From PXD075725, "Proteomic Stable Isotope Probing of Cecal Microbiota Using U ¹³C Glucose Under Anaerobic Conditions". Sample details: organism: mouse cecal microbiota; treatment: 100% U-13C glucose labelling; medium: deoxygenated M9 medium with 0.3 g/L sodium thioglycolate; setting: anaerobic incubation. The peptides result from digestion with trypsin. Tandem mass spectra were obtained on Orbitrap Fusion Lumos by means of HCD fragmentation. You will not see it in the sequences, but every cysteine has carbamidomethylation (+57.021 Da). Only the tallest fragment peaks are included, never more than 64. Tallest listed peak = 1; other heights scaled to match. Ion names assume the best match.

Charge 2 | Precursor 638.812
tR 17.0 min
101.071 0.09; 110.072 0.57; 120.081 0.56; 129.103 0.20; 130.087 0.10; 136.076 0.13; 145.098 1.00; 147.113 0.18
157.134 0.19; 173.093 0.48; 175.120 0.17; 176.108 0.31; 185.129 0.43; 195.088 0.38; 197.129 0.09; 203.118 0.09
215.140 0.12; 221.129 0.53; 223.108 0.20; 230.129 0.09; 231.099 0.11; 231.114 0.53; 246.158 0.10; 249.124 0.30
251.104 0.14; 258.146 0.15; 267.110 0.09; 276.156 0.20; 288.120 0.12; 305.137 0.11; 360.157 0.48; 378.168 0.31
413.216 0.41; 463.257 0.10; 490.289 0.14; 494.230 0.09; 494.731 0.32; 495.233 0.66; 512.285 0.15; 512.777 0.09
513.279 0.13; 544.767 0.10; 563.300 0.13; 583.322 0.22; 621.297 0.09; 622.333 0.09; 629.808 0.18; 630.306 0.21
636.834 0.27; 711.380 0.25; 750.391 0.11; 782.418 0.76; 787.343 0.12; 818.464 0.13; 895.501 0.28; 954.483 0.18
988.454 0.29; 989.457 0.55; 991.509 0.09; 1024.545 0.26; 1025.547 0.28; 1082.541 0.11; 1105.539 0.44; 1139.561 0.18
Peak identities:
immonium Q: 101.071
immonium H: 110.072
immonium F: 120.081
immonium Y: 136.076
y1: 175.120
b2: 195.088
b3-H2O: 305.137
b9++: 494.731
y5: 622.333
prec-H2O++: 629.808
prec-NH3++: 630.306
y6: 750.391
y8: 954.483
y9: 1082.541
y10: 1139.561
Assignment: HGQGFQGLYNR [high, 99%]
Calculated monoisotopic mass: 1275.6109 Da
Bonds covered: 7 of 10